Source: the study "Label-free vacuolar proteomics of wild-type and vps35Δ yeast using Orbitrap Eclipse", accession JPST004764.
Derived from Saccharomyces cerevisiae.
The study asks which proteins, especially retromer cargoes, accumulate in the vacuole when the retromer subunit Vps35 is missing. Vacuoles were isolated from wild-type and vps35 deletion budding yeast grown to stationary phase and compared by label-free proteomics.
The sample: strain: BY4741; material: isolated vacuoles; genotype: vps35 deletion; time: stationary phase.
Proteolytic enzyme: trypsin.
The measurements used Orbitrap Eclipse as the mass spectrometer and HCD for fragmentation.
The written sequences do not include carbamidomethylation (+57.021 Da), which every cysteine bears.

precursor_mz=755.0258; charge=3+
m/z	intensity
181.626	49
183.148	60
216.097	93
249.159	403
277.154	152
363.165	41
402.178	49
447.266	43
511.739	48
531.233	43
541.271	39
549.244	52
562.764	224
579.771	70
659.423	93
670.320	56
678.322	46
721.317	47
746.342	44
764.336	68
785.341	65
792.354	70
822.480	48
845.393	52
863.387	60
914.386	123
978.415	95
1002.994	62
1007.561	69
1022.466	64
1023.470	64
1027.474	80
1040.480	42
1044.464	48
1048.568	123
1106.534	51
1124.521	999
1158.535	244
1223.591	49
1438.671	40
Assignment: YISQWFNTVPIEDEHAADK
Conf.: confident
Modified residues: none
Elemental formula: C103H147N25O33
Calculated monoisotopic mass: 2262.0593 Da
Precursor mass error: -1.7 ppm
Share of listed intensity explained: 65%
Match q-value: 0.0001
Protein match: Vacuolar protein sorting-associated protein 33 (VPS33, P20795)
Protein's organism: Saccharomyces cerevisiae
Order not fixed by the main ion series: Y1-I2, S3-W5, N7-T8, H15-K19
Fragment assignments:
- 1124.521: y10+
- 249.159: a2+
- 562.764: y10++
- 277.154: b2+
- 914.386: y8+
- 216.097: SQ internal
- 1027.474: y9+
- 785.341: y7+
- 1023.470: b8-NH3+
- 1022.466: b8-H2O+
- 670.320: y6+
- 549.244: SQWF internal
- 402.178: SQW internal
- 1223.591: y11+
- 721.317: PIEDEH internal
- 678.322: b5+
- 1040.480: b8+
- 363.165: FNT internal
- 1438.671: y13+
- 541.271: y5+